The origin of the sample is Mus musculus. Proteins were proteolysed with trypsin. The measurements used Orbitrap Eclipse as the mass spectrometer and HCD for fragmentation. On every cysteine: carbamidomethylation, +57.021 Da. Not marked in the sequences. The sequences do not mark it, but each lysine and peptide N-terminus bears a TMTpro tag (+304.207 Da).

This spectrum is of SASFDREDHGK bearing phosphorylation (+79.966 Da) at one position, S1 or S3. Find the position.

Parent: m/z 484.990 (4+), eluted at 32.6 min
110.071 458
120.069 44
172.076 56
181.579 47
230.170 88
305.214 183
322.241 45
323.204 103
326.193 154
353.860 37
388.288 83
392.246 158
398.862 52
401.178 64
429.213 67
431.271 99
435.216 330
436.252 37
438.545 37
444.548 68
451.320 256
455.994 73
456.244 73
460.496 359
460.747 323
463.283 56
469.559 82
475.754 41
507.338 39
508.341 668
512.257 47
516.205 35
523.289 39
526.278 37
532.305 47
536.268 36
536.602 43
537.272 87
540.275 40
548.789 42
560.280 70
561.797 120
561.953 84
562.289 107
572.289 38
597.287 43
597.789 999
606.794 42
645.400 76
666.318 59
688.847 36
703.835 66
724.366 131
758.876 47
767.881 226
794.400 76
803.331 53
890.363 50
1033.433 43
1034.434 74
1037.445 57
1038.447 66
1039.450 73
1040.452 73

Fits S3, not S1: b1+ at 392.246 and b2+ at 463.283. The position is S3, as in SAS(ph)FDREDHGK.

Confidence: 99%
Assignments:
  597.789 b8-H3PO4++
  508.341 y2+
  110.071 immonium H
  460.496 precursor-H3PO4++++
  460.747 precursor-H3PO4++++ M+1
  451.320 y1+
  305.214 cleaved tag
  392.246 b1+
  724.366 y10-H3PO4++
  323.204 y3++
  645.400 y3+
  794.400 b5-H3PO4+
  401.178 internal DRE
  666.318 b9-H3PO4++
  463.283 b2+
  532.305 b3-H3PO4+
  475.754 b6-H3PO4++
  540.275 b7-H3PO4++
  523.289 y6++
  572.289 y7-NH3++
  688.847 y9-H3PO4++
  516.205 internal DRED